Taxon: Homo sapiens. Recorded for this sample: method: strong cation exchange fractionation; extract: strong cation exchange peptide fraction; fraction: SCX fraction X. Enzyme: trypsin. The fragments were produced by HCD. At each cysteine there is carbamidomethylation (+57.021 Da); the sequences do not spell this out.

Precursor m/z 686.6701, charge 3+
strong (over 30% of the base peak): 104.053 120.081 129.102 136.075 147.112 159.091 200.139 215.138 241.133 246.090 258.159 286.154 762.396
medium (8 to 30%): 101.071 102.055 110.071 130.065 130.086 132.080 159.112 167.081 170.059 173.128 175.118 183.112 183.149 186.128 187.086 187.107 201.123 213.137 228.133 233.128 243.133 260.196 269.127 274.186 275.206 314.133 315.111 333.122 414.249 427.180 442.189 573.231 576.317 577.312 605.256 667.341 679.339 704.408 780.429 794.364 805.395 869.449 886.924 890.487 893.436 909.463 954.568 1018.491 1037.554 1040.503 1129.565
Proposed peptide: WVYPSEQMFWNAMLKK (0.75); KWVYPSEQMFWNAMLK (0.15)
The fragments do not clearly separate these candidates.
Identified fragments for the first candidate: imm. Q (101.071), imm. E (102.055), imm. M (104.053), imm. F (120.081), y1-18 (129.102), y1-17 (130.086), imm. Y (136.075), y1 (147.112), imm. W (159.091), a2 (258.159), y2 (275.206), b2 (286.154), PSE internal (314.133), PSEQ internal (442.189), PSEQM internal (573.231), y6 (704.408), y13^2 (805.395), y14^2 (886.924), y7 (890.487), y8 (1037.554)